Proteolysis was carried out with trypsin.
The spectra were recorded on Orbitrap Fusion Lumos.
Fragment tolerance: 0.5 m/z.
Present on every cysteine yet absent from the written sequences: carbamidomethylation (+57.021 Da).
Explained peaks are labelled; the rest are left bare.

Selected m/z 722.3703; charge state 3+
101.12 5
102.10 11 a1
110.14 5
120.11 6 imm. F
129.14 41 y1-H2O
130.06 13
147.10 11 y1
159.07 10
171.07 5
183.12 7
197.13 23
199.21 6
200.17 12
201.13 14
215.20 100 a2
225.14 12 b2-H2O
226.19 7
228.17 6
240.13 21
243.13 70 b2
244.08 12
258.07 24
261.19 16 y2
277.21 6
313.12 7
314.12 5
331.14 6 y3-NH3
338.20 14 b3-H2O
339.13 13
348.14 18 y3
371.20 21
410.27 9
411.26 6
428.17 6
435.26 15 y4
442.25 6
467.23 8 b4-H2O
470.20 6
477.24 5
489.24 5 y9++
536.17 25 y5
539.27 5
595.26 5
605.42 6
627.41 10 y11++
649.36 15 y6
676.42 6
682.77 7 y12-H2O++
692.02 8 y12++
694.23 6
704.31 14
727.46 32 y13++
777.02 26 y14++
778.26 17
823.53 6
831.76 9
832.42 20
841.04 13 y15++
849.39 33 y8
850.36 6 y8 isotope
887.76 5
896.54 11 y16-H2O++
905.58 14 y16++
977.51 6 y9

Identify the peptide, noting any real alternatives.
ELLEQVAEFEKAEITSSNK, probability 99%

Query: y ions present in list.
y1, y2, y3, y4, y5, y6, y8, y9, y11, y12, y13, y14, y15 and y16.